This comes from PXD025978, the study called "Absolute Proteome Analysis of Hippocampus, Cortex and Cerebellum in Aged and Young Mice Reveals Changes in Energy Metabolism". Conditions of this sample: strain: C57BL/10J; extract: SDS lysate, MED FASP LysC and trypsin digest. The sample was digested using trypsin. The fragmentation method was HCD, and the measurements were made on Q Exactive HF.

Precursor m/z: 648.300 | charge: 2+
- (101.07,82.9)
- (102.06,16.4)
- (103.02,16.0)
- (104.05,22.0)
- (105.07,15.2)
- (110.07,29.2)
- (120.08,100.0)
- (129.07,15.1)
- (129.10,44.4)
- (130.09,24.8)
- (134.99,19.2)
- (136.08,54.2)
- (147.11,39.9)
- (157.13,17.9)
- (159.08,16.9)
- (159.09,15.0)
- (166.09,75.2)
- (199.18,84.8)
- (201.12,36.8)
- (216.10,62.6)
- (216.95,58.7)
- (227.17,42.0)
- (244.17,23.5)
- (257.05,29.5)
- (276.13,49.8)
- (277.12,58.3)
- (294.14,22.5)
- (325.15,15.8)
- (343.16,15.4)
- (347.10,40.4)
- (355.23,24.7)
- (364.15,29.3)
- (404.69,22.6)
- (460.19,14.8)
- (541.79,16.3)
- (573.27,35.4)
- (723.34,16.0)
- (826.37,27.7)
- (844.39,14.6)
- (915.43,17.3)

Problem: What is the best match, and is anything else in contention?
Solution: LLQCDPSSASQF, firm

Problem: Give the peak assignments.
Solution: {"120.08": "imm(F)", "199.18": "a2", "101.07": "imm(Q)", "166.09": "y1", "216.10": "SQ internal", "277.12": "y2-NH3", "276.13": "y2-H2O", "227.17": "b2", "347.10": "QCD internal", "573.27": "b5", "364.15": "y3-NH3", "826.37": "b8-H2O", "355.23": "b3", "294.14": "y2", "915.43": "b9", "159.08": "SA internal", "723.34": "y7", "343.16": "PSSA internal", "460.19": "LQCD internal", "844.39": "b8"}

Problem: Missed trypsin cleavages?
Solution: There are none.

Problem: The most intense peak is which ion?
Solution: The ion imm(F) gives the peak at m/z 120.08; it corresponds to the immonium ion of phenylalanine.

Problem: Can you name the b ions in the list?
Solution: b2, b3, b5, b8 and b9.

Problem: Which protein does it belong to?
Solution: Neuron-specific calcium-binding protein hippocalcin (Hpca, P84075), residues 182 to 193 (not unique: other genes encoding it, 1).